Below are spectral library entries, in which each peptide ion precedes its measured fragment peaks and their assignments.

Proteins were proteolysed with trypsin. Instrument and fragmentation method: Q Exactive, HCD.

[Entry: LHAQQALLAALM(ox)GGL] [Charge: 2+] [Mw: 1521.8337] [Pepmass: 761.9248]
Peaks
120.081,61
129.102,10
132.102,11 "y1"
136.075,33
143.117,25
147.112,10
157.133,12 "AL-28 internal"
171.112,36 "y2-18"
175.118,50
180.101,12
185.127,13 "AL internal"
197.129,11
199.180,9
205.063,34 "M(ox)G internal"
215.137,9
219.163,9
228.097,9
228.133,11 "y3-18"
242.148,9
249.121,10
251.149,14 "b2"
256.165,9 "LAA internal"
261.124,11 "LM(ox) internal"
262.085,9 "M(ox)GG internal"
298.101,31
320.122,14
332.164,22 "ALM(ox) internal"
375.165,14 "y4-18"
393.180,64 "y4"
394.178,10
438.257,24 "b8^2+"
438.757,26 "b8^2+ 13C"
452.752,9
463.177,15
473.774,60 "b9^2+"
506.260,42 "y5"
509.293,56 "b10^2+"
577.290,28 "y6"
611.290,12
648.335,12 "y7"
649.333,41 "b6"
668.355,10
687.395,9
753.847,9
758.358,13
829.399,27
831.421,9
875.504,62 "b8"
876.494,14
938.423,11
946.543,62 "b9"
958.427,13
974.493,9
985.561,25
1017.583,100 "b10"
1018.568,40
1025.461,41
1052.516,9
1059.471,13
1113.624,13 "b11-17"
1130.654,28 "b11"
1131.635,35
1138.531,13
1240.597,10
Certainty: firm

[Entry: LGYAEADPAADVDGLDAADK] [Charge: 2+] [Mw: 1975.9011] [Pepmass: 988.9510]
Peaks
136.075,22 "imm. Y"
139.732,6
139.844,4
201.086,13 "AE internal"
235.106,3 "YA internal"
262.138,4 "y2"
272.122,5 "AEA internal"
277.117,4
292.128,6 "GYA internal"
300.154,6 "LDA internal"
333.176,5 "y3"
334.175,19 "b3"
364.149,3 "YAE internal"
377.217,8 "a4"
387.149,6 "AEAD internal"
404.213,7 "y4"
405.212,12 "b4"
421.169,8 "GYAE internal"
489.236,4
492.203,4
506.259,7 "a5"
516.241,5 "b5-18"
519.240,9 "y5"
534.253,10 "b5"
550.211,6
560.272,4
569.253,3 "PAADVD internal"
577.299,6 "a6"
605.290,10 "b6"
607.227,4
629.299,8 "y13^2+"
630.344,10
689.345,17 "y7"
702.301,5 "b7-18"
720.316,28 "b7"
758.400,4
759.393,4
804.369,10 "y8"
806.350,3
854.381,6
857.473,4
888.402,5 "b9"
903.440,10 "y9"
959.438,4 "b10"
972.503,6
980.454,3
1018.461,15 "y10"
1073.542,15
1074.531,5
1089.505,10 "y11"
1111.479,5
1136.551,4
1160.540,7 "y12"
1172.608,10
1239.589,4 "y13-18"
1257.590,100 "y13"
1301.660,6
1372.616,30 "y14"
1402.697,9
1443.653,23 "y15"
1531.739,5
1572.690,11 "y16"
1643.738,3 "y17"
1678.806,3
Certainty: firm

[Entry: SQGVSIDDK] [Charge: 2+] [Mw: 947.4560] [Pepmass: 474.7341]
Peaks
70.066,7
72.081,17 "imm. V"
84.045,3 "imm. Q-17"
84.081,7 "imm. K-17"
86.097,24 "imm. L/I"
96.775,4
97.065,4
101.071,5 "imm. Q"
104.053,5
105.066,18
110.071,3
115.075,23
116.016,3
120.080,7
129.102,22 "y1-18"
130.086,2 "y1-17"
141.102,2
147.112,8 "y1"
158.092,2
159.112,4
167.019,5
173.128,3
175.118,17
181.060,7
187.107,4
199.070,4 "b2-17"
199.179,3
205.914,3
207.025,6
213.086,5
216.097,18 "b2"
219.149,2
226.117,5
229.154,2
244.127,6 "y2-18"
249.060,4
262.138,6 "y2"
267.070,13
271.175,3
273.117,4 "b3"
288.201,100
290.144,2
299.042,2
351.180,5
377.165,4 "y3"
401.212,4
408.730,3
419.230,3
422.212,4 "y8-18^2+"
442.702,2
448.212,5
457.093,2
457.236,3
465.724,3 "p-18^2+"
533.229,2
577.279,10 "y5"
648.252,5
676.343,3 "y6"
701.347,3
720.353,2
733.368,23 "y7"
761.331,3
844.388,3
848.366,4
Certainty: firm

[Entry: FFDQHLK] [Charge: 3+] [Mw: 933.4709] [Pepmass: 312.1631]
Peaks
70.066,4
72.081,5
74.060,15 "y1^2+"
84.045,4 "imm. Q-17"
84.081,8 "imm. K-17"
86.097,33 "imm. L/I"
88.040,2 "imm. D"
91.054,3
96.773,3
101.071,3 "imm. Q"
102.055,7
103.054,2
110.071,5 "imm. H"
120.080,100 "imm. F"
129.102,10 "y1-18"
130.086,7 "y1-17"
132.080,4
136.075,13
143.117,8
147.112,8 "y1"
149.023,2
155.081,2
156.076,3
159.091,7
166.085,2
169.133,5
170.059,13
171.112,2
175.118,10
177.102,4
183.112,6
197.128,2
199.070,3
200.102,2
201.123,2
217.096,2
223.105,2
235.107,3 "FD-28 internal"
235.993,7
240.169,33
242.148,2
249.096,2
254.154,2
254.647,3 "y4-17^2+"
260.195,3 "y2"
263.099,2 "FD internal"
267.148,3 "a2"
284.159,15
288.201,3
289.159,3
295.030,10
303.143,9
320.672,4 "y5^2+"
345.223,2
381.149,3 "DQH internal"
394.207,5 "y6^2+"
397.254,2 "y3"
417.240,2
436.228,11
451.266,4
460.310,5
508.286,3 "y4-17"
525.311,2 "y4"
640.339,7 "y5"
Certainty: firm